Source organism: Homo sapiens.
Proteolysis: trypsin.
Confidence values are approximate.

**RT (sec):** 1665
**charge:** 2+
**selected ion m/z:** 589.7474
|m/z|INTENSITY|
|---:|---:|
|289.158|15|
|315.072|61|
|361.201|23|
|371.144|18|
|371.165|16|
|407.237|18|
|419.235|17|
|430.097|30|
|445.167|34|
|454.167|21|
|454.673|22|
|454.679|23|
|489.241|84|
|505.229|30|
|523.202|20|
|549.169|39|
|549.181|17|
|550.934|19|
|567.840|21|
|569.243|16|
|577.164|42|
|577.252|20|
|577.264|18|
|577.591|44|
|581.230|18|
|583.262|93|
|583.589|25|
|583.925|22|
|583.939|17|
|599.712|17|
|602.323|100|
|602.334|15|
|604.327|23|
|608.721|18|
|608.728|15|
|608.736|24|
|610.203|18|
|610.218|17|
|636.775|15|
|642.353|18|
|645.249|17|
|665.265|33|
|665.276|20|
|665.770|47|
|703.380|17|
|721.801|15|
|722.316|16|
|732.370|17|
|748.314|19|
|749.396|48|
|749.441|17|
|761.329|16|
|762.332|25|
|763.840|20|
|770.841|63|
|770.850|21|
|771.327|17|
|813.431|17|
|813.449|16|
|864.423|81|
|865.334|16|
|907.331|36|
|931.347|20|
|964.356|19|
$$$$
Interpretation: Y(+79.97)ADFIEANR
Posterior probability: 99%
Mods: phosphorylation on Y1
Formula: C49H72N13O19P
Calculated monoisotopic mass: 1177.4805 Da
Error: -0.2 ppm
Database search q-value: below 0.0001
Protein match: Rho GTPase-activating protein 21 (ARHGAP21, Q5T5U3)
Organism: Homo sapiens
Order not shown by the fragments: Y1-A2, E6-A7, N8-R9
Peak assignments: [(289.158, "y2"), (315.072, "b2"), (430.097, "b3"), (489.241, "y4"), (505.229, "int DFIE"), (549.169, "a4"), (577.164, "b4"), (581.230, "precursor-NH3++"), (602.323, "y5"), (732.370, "y6-NH3"), (749.396, "y6"), (864.423, "y7")]